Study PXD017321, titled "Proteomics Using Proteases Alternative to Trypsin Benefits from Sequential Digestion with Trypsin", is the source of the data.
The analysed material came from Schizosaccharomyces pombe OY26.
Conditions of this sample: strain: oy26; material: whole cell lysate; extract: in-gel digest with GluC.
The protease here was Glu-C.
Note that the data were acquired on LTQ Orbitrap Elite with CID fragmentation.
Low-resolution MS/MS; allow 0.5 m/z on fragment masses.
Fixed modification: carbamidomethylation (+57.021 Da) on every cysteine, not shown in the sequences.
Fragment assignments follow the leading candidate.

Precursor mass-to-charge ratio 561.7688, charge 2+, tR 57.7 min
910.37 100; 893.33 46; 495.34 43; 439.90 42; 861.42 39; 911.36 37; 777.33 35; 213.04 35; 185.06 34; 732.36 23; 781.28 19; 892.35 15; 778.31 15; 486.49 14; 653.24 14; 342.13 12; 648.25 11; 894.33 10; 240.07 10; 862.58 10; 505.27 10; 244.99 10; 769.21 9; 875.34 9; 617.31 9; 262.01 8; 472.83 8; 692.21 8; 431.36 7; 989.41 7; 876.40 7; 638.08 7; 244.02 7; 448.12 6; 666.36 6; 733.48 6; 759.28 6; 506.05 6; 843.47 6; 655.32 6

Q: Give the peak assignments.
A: 185.06 -> a2, 213.04 -> b2, 244.02 -> y2-18, 244.99 -> y2-17, 262.01 -> y2, 342.13 -> b3, 431.36 -> b7^2, 495.34 -> b8^2, 505.27 -> y8^2, 617.31 -> b5, 653.24 -> y5, 732.36 -> b6, 733.48 -> b6 13C, 781.28 -> y6, 843.47 -> b7-18, 861.42 -> b7, 862.58 -> b7 13C, 892.35 -> y7-18, 893.33 -> y7-17, 894.33 -> y7-17 13C, 910.37 -> y7, 911.36 -> y7 13C, 989.41 -> b8

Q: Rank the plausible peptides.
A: LVEKFDEQD - confident